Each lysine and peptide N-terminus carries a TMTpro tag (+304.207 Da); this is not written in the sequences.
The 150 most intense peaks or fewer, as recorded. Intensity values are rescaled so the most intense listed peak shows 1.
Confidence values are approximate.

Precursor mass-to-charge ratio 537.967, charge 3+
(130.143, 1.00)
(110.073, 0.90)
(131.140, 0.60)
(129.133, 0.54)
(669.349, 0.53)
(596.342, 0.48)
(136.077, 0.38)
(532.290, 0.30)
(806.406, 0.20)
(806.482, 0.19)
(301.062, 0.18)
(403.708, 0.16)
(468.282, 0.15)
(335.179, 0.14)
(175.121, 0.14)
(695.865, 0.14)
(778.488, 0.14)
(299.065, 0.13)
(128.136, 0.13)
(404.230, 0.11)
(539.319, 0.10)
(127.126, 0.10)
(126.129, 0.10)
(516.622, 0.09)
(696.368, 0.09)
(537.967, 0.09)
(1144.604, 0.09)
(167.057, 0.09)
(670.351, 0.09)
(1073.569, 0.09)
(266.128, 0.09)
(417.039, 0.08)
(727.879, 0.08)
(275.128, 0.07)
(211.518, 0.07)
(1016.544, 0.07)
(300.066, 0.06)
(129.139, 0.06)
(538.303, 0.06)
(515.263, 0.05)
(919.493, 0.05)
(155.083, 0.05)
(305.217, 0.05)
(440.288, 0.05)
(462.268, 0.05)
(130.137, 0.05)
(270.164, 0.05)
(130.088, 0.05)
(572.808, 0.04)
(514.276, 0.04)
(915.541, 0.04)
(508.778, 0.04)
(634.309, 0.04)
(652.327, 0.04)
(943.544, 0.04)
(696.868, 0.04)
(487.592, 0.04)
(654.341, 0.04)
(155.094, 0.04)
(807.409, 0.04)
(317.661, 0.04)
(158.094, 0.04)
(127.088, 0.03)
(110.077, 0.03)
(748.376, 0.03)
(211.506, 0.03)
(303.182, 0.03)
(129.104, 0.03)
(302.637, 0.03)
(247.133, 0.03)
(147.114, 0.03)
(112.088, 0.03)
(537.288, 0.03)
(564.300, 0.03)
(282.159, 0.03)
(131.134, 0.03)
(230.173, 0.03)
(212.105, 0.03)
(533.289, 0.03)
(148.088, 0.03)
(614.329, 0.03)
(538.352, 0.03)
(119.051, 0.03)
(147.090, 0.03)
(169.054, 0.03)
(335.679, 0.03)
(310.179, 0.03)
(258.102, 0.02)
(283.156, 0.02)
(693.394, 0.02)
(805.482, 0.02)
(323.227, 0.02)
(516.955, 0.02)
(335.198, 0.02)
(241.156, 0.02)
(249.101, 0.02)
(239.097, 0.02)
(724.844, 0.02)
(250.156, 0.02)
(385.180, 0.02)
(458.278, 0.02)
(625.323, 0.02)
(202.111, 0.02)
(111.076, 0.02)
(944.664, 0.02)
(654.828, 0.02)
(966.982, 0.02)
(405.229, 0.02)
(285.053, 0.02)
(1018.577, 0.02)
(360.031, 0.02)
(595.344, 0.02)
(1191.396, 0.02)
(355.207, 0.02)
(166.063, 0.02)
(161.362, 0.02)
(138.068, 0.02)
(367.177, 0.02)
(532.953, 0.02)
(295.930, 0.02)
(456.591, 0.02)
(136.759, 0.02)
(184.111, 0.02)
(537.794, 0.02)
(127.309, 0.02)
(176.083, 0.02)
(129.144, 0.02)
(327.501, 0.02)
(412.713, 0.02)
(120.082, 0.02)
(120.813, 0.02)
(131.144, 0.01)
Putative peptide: YAGPLHHQTQR [almost certain]
Molecular formula: C65[13C]7H111N21[15N]2O19; Theoretical neutral mass: 1610.8602 Da; Intensity explained: 74%; Cleavages seen: 10 of 10; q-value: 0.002; From protein: ELAV-like protein 3 (Elavl3, Q60900); Protein's organism: Mus musculus; Measured neutral mass: 1610.879 Da
Matched peaks:
  110.073 Imm-H
  111.076 Imm-H 13C
  112.088 Imm-R-NH3
  126.129 tag reporter
  127.088 internal-GP-CO
  127.126 tag reporter
  128.136 tag reporter
  129.133 tag reporter
  129.139 tag reporter
  129.144 tag reporter
  130.137 tag reporter
  130.143 tag reporter
  131.134 tag reporter
  131.140 tag reporter
  131.144 tag reporter
  136.077 Imm-Y
  155.083 internal-GP
  158.094 y1-NH3
  175.121 y1
  247.133 internal-HH-CO
  266.128 internal-HQ
  275.128 internal-HH
  303.182 y2
  305.217 cleaved tag
  335.179 y5^2
  335.679 y5^2 13C
  367.177 internal-HQT
  403.708 y6^2
  404.230 y3
  405.229 internal-GPLH
  440.288 a1
  468.282 b1
  508.778 y8^2
  514.276 y4-H2O
  515.263 y4-NH3
  532.290 y4
  533.289 y4 13C
  537.967 precursor^3
  538.303 precursor^3 13C
  564.300 y10-NH3^2
  572.808 y10^2
  596.342 b3
  652.327 y5-NH3
  669.349 y5
  670.351 y5 13C
  693.394 b4
  778.488 a5
  806.406 y6
  806.482 b5
  807.409 y6 13C
  915.541 a6
  919.493 y7
  943.544 b6
  1016.544 y8
  1073.569 y9
  1144.604 y10

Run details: Organism: Mus musculus. Recorded for this sample: material: whole brain. Digestion was done with trypsin. The instrument was Q Exactive HF-X, and the fragmentation method was HCD.